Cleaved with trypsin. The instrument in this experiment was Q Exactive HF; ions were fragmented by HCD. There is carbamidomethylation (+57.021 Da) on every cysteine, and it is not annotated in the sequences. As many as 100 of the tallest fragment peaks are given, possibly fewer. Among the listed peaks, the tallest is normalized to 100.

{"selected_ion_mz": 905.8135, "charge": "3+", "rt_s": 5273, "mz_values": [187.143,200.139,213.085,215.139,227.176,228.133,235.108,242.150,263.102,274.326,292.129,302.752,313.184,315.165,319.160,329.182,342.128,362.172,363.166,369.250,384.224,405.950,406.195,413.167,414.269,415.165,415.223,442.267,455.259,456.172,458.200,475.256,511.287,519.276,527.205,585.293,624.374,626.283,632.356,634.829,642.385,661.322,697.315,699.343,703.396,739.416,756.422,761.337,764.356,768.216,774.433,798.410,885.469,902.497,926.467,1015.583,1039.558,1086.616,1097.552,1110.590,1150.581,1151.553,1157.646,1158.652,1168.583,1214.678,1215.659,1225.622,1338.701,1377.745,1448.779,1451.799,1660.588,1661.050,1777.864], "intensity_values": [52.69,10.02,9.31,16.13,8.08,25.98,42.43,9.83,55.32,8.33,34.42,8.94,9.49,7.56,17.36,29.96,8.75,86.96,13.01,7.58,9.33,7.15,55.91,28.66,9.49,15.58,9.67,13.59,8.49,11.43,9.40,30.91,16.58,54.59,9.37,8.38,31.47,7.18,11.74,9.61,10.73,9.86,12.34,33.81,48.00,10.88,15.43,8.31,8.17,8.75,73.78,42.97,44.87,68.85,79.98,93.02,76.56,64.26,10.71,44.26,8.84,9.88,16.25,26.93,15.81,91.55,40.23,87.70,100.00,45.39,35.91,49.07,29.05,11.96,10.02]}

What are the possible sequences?
TLNLSINPDEAVAYGAAIQAAILSGDK
Assignment confidence: near certain

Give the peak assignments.
1338.701 b13 | 1015.583 y10 | 1214.678 y13 | 774.433 y8 | 902.497 y9 | 1086.616 y11 | 406.195 y4 | 519.276 y5 | 187.143 a2 | 703.396 y7 | 1377.745 y14 | 885.469 y9-NH3 | 235.108 internal AY | 1448.779 y15 | 292.129 internal AYG | 624.374 b6-H2O | 329.182 b3 | 413.167 internal PDEA | 228.133 internal LN | 319.160 y3 | 511.287 b5-H2O | 1157.646 y12 | 215.139 b2 | 1168.583 b11 | 756.422 b7 | 442.267 b4 | 363.166 internal AYGA | 632.356 y6 | 456.172 internal NPDE | 642.385 b6 | 1097.552 b10 | 200.139 internal LN-CO | 1151.553 b11-NH3 | 242.150 internal IQ | 414.269 a4 | 384.224 internal AAIQ | 213.085 internal PD | 1150.581 b11-H2O | 342.128 internal PDE | 227.176 internal IL | 369.250 internal AAIL | 315.165 internal NLS

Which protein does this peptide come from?
Heat shock protein 68 (Hsp68, O97125), residues 356 to 382.